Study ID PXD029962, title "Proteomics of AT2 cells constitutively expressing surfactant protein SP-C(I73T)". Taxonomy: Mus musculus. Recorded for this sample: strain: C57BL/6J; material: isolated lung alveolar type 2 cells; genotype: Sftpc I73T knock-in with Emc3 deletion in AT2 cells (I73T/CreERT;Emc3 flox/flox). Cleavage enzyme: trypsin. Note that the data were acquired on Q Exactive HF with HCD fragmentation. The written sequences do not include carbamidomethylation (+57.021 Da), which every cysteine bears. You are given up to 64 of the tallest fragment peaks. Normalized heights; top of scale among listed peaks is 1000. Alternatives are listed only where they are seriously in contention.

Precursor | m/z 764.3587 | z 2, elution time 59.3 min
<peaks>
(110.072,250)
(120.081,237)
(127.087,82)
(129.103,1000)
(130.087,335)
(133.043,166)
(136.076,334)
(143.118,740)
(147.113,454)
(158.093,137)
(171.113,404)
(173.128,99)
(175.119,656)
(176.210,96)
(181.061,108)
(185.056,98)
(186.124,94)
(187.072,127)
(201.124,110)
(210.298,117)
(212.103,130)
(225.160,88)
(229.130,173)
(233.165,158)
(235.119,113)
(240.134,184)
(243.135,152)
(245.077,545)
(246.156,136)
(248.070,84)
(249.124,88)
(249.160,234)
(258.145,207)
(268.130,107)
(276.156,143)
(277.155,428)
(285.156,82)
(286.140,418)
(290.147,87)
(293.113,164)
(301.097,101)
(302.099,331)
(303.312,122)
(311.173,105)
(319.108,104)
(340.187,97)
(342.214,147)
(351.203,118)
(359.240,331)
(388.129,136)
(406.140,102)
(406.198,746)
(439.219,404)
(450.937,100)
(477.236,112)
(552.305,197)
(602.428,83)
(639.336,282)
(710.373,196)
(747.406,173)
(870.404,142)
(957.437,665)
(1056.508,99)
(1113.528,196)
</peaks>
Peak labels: 147.113 y1 | 276.156 y2 | 439.219 y3 | 552.305 y4 | 639.336 y5 | 710.373 y6 | 870.404 y7 | 957.437 y8 | 1056.508 y9 | 1113.528 y10 | 171.113 b2 | 286.140 b3 | 129.103 y1-18 | 130.087 y1-17 | 268.130 b3-18 | 143.118 a2 | 258.145 a3 | 301.097 SCA-18 internal | 302.099 DEG internal | 319.108 SCA internal | 406.140 SCAS internal | 406.198 LYE internal | 133.043 imm C(cam) | 136.076 imm Y
Putative peptide: GLDEGVSCASLYEK (prob. 0.99)
Formula: C64H102N16O25S
Calculated mass: 1526.6923 Da
Error: +6.9 ppm
Explained intensity: 54%
Backbone bonds with an ion: 12 of 13
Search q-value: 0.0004
Protein: Polyamine-transporting ATPase 13A3 (Atp13a3, Q5XF89)
Species: Mus musculus
Observed mass: 1526.703 Da